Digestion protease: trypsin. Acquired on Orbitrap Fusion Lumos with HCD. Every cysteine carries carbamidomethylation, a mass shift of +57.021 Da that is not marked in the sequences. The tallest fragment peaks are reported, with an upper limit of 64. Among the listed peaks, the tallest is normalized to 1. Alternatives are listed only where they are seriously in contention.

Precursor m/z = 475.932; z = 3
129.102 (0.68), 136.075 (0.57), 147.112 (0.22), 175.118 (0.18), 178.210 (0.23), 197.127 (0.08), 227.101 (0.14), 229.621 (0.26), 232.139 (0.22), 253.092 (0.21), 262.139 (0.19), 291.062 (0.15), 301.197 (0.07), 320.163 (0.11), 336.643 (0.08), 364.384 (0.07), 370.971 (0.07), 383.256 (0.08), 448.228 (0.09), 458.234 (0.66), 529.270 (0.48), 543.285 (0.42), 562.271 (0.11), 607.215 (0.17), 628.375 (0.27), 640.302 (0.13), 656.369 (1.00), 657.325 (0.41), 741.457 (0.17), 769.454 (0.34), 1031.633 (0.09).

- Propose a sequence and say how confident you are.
  RVTEGLIQAPEGR (confident, 99%)

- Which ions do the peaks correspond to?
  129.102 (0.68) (?), 136.075 (0.57) (?), 147.112 (0.22) (?), 175.118 (0.18) (y1), 178.210 (0.23) (?), 197.127 (0.08) (?), 227.101 (0.14) (internal PE), 229.621 (0.26) (y4^2), 232.139 (0.22) (y2), 253.092 (0.21) (?), 262.139 (0.19) (?), 291.062 (0.15) (?), 301.197 (0.07) (?), 320.163 (0.11) (y6-18^2), 336.643 (0.08) (?), 364.384 (0.07) (?), 370.971 (0.07) (?), 383.256 (0.08) (?), 448.228 (0.09) (?), 458.234 (0.66) (y4), 529.270 (0.48) (y5), 543.285 (0.42) (b5), 562.271 (0.11) (?), 607.215 (0.17) (?), 628.375 (0.27) (a6), 640.302 (0.13) (y6-17), 656.369 (1.00) (b6), 657.325 (0.41) (y6), 741.457 (0.17) (a7), 769.454 (0.34) (b7), 1031.633 (0.09) (?).